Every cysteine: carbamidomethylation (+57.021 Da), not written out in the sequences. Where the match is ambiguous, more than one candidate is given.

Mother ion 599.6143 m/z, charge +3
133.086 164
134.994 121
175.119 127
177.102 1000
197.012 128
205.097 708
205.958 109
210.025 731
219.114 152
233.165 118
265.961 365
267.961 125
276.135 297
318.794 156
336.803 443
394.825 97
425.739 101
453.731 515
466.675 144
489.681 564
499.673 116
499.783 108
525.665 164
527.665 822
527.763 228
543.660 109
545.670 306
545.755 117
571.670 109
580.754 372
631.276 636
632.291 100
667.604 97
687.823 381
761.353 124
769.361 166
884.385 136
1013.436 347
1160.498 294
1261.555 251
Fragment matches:
175.119,y1 +R
769.361,y6
884.385,y7 +D
1013.436,y8 +E
1160.498,y9 +F
580.754,y9++
1261.555,y10 +T
631.276,y10++
687.823,y11++ +I
761.353,y12++ +F
205.097,b2 +GF
276.135,b3 +A
177.102,a2
219.114,internal FA
Match: GFAFITFEDHEQAER
Estimated confidence: very high, 99%
Modifications: none
Formula: C81H113N21O26
Calculated monoisotopic mass: 1795.8166 Da
Precursor error: +2.5 ppm
Intensity explained: 45%
Cleavages seen: 9 of 14
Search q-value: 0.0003
Protein match: RRM domain-containing protein (Tc00.1047053508689.20, Q4CUG4)
Position in protein: 229-243
Species: Trypanosoma cruzi

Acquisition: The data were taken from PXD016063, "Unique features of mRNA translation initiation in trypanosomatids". The study covers Leishmania tarentolae and Trypanosoma cruzi strain CL Brener. The sample was digested using trypsin. Which instrument? Q Exactive.